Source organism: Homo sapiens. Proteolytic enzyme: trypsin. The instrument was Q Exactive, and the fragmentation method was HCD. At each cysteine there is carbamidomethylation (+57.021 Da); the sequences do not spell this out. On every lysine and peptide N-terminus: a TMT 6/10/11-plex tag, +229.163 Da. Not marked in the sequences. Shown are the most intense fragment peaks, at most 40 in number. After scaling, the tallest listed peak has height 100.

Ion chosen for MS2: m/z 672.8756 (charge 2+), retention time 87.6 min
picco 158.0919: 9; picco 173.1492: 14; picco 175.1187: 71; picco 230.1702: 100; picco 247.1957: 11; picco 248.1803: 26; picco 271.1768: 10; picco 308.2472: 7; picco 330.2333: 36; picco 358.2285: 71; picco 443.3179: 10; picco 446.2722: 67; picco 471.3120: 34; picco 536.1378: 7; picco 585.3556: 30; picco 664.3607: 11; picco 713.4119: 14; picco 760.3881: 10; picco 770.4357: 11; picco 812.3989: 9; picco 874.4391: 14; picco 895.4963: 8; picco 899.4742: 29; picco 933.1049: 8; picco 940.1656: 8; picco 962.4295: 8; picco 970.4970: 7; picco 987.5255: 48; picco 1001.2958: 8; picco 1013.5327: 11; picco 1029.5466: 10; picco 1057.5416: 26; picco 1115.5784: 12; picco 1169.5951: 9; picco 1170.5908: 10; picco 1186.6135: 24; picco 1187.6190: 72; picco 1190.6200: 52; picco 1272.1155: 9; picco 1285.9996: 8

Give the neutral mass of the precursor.
A neutral mass of 1343.737 Da follows from (m/z − 1.00728) × 2.

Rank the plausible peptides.
QLNQGEGTIR
Probability correct: 0.99

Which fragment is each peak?
y(1)-NH3 158.0919
y(1) 175.1187
whole tag 230.1702
y(2)-NH3 271.1768
a(1) 330.2333
b(1) 358.2285
a(2) 443.3179
y(4) 446.2722
b(2) 471.3120
b(3) 585.3556
p-NH3²⁺ 664.3607
b(4) 713.4119
y(7) 760.3881
b(5) 770.4357
y(8) 874.4391
b(6) 899.4742
y(9)-NH3 970.4970
y(9) 987.5255
a(8) 1029.5466
b(8) 1057.5416

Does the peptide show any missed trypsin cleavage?
Missed cleavages: none.

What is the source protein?
Dual adapter for phosphotyrosine and 3-phosphotyrosine and 3-phosphoinositide (DAPP1, Q9UN19), residues 264 to 273.